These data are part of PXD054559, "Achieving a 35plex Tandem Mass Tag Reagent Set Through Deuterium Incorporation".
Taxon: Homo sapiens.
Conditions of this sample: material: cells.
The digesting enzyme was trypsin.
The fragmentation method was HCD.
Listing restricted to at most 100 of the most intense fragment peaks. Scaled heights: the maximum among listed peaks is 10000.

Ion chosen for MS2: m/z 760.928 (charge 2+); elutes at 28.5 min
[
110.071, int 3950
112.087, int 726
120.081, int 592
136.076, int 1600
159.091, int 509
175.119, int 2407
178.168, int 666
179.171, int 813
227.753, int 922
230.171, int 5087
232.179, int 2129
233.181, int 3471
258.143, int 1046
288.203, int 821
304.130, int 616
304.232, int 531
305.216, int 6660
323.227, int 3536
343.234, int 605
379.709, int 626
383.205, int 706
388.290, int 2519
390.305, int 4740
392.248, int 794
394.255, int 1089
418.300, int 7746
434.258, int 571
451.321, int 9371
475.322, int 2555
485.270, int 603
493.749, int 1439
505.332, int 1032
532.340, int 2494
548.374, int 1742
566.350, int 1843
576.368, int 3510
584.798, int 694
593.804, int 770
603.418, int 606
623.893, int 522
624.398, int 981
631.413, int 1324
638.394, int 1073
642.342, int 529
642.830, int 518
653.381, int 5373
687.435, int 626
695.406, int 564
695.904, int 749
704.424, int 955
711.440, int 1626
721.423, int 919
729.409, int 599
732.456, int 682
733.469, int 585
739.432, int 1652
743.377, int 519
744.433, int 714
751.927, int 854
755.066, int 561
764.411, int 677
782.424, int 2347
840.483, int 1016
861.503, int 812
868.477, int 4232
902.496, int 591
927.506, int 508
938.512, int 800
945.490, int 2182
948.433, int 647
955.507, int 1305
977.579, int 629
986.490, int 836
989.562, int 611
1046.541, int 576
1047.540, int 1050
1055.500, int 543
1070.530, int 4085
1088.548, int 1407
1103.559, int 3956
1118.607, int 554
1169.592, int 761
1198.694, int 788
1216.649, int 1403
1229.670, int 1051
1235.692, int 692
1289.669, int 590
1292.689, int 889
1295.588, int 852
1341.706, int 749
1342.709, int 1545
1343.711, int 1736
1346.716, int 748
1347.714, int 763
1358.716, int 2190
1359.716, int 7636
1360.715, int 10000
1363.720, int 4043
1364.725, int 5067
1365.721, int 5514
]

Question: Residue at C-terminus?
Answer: The residue is lysine (K).

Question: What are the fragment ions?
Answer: [(451.321, "y(1) +K[TMTpro]"), (566.350, "y(2) +D"), (653.381, "y(3) +S"), (782.424, "y(4) +E"), (945.490, "y(5) +Y"), (1046.541, "y(6) +T"), (1103.559, "y(7) +G"), (418.300, "b(1) +[TMTpro]-L"), (475.322, "b(2) +G"), (576.368, "b(3) +T"), (739.432, "b(4) +Y"), (868.477, "b(5) +E"), (955.507, "b(6) +S"), (1070.530, "b(7) +D"), (764.411, "y(4)-H2O"), (383.205, "y(4)-NH3²⁺"), (721.423, "b(4)-H2O"), (390.305, "a(1)"), (548.374, "a(3)"), (711.440, "a(4)"), (840.483, "a(5)"), (751.927, "prec-H2O²⁺"), (136.076, "imm Y"), (305.216, "tag ion")]

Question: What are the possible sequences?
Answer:
1) [TMTpro]-LGTYESDK[TMTpro], 0.99

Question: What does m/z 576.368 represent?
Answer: That peak, m/z 576.368, is b(3): the first 3 residues (LGT), charge 1+.

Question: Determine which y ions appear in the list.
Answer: y1, y2, y3, y4, y5, y6 and y7.